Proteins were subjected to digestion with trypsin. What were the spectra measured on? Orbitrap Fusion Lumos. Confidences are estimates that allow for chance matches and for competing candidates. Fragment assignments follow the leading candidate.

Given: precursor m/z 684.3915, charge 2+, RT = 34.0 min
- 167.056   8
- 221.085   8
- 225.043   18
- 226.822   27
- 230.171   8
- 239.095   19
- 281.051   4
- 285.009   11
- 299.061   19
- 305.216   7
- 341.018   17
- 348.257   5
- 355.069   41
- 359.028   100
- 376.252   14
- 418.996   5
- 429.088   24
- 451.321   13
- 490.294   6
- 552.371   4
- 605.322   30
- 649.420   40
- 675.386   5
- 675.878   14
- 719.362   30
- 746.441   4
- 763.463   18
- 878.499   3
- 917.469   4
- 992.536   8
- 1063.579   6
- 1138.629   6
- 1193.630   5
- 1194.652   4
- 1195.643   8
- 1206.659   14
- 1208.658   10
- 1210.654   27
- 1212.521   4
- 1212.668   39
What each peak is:
* 451.321 = y_1
* 552.371 = y_2
* 649.420 = y_3
* 763.463 = y_4
* 878.499 = y_5
* 992.536 = y_6
* 376.252 = b_1
* 490.294 = b_2
* 605.322 = b_3
* 719.362 = b_4
* 917.469 = b_6
* 746.441 = y_4-NH3
* 348.257 = a_1
* 675.386 = precursor-H2O++
* 675.878 = precursor-NH3++
* 305.216 = tag ion
Hits:
#1 (tmtpro)-ANDNPTK(tmtpro) [99%]
PTMs: a TMTpro tag on the N-terminus and a TMTpro tag on K7
Error: -1.3 ppm
Share of listed intensity explained: 32%
Backbone bonds with an ion: 6 of 6
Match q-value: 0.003
Stretches of unproven order: none